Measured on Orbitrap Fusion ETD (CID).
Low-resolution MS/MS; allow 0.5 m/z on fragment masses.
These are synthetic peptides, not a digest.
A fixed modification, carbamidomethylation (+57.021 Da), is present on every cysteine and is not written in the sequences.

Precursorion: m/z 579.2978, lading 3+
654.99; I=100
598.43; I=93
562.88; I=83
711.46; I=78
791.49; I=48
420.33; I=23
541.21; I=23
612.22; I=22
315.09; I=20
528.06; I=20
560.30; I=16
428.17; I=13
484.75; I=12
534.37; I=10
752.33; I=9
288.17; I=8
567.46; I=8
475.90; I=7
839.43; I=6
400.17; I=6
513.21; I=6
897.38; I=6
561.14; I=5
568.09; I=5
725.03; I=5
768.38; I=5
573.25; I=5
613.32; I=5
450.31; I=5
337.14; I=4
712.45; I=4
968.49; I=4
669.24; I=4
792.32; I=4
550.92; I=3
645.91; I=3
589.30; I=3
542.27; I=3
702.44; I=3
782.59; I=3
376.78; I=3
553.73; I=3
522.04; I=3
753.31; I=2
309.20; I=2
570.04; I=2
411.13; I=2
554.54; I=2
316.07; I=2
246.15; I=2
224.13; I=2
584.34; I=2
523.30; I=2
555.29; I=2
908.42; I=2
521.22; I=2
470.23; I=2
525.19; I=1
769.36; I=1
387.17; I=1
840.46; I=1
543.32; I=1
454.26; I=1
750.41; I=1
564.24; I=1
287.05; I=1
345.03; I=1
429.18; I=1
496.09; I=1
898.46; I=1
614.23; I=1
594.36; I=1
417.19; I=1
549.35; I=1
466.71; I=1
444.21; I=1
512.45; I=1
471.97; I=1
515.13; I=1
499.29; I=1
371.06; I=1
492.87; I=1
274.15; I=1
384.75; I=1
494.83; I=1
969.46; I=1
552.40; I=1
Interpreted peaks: 288.17 is y2+ | 315.09 is b3+ | 420.33 is y7++ | 428.17 is b4+ | 429.18 is b4+ isotope | 484.75 is y8++ | 513.21 is a5+ | 528.06 is y14+++ | 534.37 is y9++ | 541.21 is b5+ | 542.27 is b5+ isotope | 560.30 is y15+++ | 562.88 is y10++ | 598.43 is y11++ | 612.22 is b6+ | 613.32 is b6+ isotope | 654.99 is y12++ | 669.24 is b7+ | 711.46 is y13++ | 725.03 is b14++ | 752.33 is y6+ | 753.31 is y6+ isotope | 768.38 is b8+ | 769.36 is b8+ isotope | 791.49 is y14++ | 839.43 is y7+ | 840.46 is y7+ isotope | 897.38 is b9+ | 898.46 is b9+ isotope | 968.49 is y8+ | 969.46 is y8+ isotope
Peptide call: GPCLLAGVESPTHEIR (0.99)
Modifications: only the fixed ones
Formula: C74H122N22O24S
Share of listed intensity explained: 83%
Backbone bonds with an ion: 11 of 15
Order not fixed by the main ion series: P11-E14, I15-R16